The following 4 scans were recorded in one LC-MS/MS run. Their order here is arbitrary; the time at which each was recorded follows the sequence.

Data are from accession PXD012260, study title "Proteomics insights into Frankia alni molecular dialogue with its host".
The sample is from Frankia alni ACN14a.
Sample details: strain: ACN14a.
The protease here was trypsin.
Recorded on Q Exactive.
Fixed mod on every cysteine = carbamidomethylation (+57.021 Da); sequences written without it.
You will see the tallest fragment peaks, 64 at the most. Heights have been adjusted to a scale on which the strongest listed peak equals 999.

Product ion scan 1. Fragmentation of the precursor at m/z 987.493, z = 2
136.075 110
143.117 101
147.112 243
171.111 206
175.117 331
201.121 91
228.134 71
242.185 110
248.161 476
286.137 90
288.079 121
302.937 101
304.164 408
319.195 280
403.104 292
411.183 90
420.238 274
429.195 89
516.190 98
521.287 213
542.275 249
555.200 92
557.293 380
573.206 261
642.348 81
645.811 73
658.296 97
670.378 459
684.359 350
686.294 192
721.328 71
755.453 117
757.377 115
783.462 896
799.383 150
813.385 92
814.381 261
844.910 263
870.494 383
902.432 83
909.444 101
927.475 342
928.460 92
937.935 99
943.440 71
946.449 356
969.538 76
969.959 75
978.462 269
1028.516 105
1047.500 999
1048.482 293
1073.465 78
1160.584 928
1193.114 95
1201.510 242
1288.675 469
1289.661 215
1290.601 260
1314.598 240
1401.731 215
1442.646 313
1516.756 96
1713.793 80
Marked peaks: 136.075 is Imm-Y; 143.117 is a2; 147.112 is y1; 171.111 is b2; 242.185 is internal LK; 248.161 is y2; 286.137 is b3; 288.079 is internal DGD; 319.195 is y3; 403.104 is internal DGDD; 420.238 is y4; 521.287 is y5; 555.200 is b6-H2O; 573.206 is b6; 645.811 is b12++; 658.296 is a7; 684.359 is y6; 686.294 is b7; 799.383 is y7; 814.381 is b8; 844.910 is y15++; 902.432 is y16++; 909.444 is b9-H2O; 927.475 is b9; 937.935 is y17++; 946.449 is y8; 978.462 is precursor-H2O++; 1028.516 is b10; 1047.500 is y9; 1160.584 is y10; 1288.675 is y11; 1290.601 is b12; 1401.731 is y12; 1516.756 is y13
Best match: VADGDDLKLTFDYTTATK [firm, 99%]
Eluted at 47.7 min

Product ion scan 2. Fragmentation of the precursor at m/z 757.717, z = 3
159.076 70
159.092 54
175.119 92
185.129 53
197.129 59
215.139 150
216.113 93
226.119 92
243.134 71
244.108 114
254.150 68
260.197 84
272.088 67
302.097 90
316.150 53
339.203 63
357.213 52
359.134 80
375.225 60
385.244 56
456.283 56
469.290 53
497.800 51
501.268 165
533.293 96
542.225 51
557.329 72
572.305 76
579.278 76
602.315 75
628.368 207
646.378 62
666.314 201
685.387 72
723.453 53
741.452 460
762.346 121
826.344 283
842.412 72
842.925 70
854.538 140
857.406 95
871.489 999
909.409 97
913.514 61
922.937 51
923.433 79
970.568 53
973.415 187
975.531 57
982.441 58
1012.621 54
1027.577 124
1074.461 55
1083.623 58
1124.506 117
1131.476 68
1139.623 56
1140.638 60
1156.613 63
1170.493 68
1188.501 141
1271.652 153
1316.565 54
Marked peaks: 226.119 is b2-H2O; 260.197 is y2; 339.203 is b3-H2O; 357.213 is b3; 375.225 is y3; 385.244 is internal LTVA; 469.290 is b9-H2O++; 497.800 is b10-H2O++; 557.329 is b5; 579.278 is y5; 602.315 is y6-CH4SO; 628.368 is b6; 666.314 is y6; 741.452 is b7; 762.346 is y7-CH4SO; 826.344 is y7; 854.538 is b8; 909.409 is y8-CH4SO; 973.415 is y8; 1074.461 is y9; 1124.506 is y11-CH4SO; 1131.476 is y10; 1170.493 is y11-H2O; 1188.501 is y11; 1316.565 is y13
Best match: KDLTVAIITGAGGTFCSGM[+15.9949]DLK [firm, 99%]
Another precursor seems to contribute: GWDEGVPQLSLGEK [z=2] - 244.108 is b2; 359.134 is b3; 533.293 is y5; 646.378 is y6; 871.489 is y8; 1027.577 is y10; 1271.652 is y12
Eluted at 52.3 min

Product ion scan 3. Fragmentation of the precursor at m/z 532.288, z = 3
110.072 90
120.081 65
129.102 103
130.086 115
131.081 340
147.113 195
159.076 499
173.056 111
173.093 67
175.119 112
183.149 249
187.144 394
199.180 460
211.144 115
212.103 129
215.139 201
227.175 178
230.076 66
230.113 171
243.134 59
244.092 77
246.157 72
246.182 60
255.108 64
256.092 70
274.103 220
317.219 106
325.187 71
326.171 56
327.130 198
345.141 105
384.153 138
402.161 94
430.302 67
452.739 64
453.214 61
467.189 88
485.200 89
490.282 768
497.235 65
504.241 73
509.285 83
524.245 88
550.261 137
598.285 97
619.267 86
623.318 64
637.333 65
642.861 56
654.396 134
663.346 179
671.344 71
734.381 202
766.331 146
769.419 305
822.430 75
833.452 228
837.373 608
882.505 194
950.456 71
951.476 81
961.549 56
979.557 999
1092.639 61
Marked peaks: 110.072 is Imm-H; 129.102 is y1-H2O; 130.086 is y1-NH3; 131.081 is a2; 147.113 is y1; 159.076 is b2; 173.056 is internal GD; 173.093 is internal AT; 183.149 is internal LP-CO; 187.144 is internal TL-CO; 211.144 is internal LP; 212.103 is internal GAT-H2O; 215.139 is internal TL; 230.076 is internal GDG; 230.113 is internal GAT; 244.092 is internal DGA; 246.182 is y2; 256.092 is b3-H2O; 274.103 is b3; 317.219 is y3; 326.171 is internal PLD; 345.141 is internal DGAT; 384.153 is b5-H2O; 402.161 is b5; 430.302 is y4; 485.200 is b6-H2O; 490.282 is y9++; 550.261 is internal PLDSH; 598.285 is b7-H2O; 654.396 is y6; 663.346 is internal PLDSHI; 769.419 is y7; 882.505 is y8; 961.549 is y9-H2O; 979.557 is y9; 1092.639 is y10
Best match: TGDGATLPLDSHIAVK [firm, 99%]
Another precursor seems to contribute: IIAFDEEAR [z=2] - 175.119 is y1; 227.175 is b2; 246.157 is y2; 504.241 is y4; 619.267 is y5; 837.373 is y7; 950.456 is y8
Eluted at 38.4 min

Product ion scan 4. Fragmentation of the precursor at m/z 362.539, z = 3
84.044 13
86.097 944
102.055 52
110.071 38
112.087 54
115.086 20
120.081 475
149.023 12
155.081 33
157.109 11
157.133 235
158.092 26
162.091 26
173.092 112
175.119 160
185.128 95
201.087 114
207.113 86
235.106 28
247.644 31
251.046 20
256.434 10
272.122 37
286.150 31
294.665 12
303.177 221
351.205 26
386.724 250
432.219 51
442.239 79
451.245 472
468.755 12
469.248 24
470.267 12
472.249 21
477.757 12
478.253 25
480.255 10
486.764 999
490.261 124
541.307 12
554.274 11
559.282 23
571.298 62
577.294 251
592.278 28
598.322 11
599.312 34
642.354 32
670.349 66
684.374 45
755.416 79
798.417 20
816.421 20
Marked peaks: 84.044 is Imm-E-H2O; 86.097 is Imm-L/I; 102.055 is Imm-E; 112.087 is Imm-R-NH3; 157.109 is y1-H2O; 157.133 is a2; 158.092 is y1-NH3; 173.092 is internal AE-CO; 175.119 is y1; 185.128 is b2; 201.087 is internal AE; 272.122 is internal AEA; 286.150 is y2-NH3; 294.665 is y4++; 303.177 is y2; 351.205 is y5++; 386.724 is y6++; 432.219 is y3; 442.239 is y7-H2O++; 451.245 is y7++; 477.757 is y8-H2O++; 478.253 is y8-NH3++; 486.764 is y8++; 571.298 is y4-NH3; 684.374 is y5-NH3; 755.416 is y6-NH3
Best match: LAEALREQR [firm, 99%]
Eluted at 16.6 min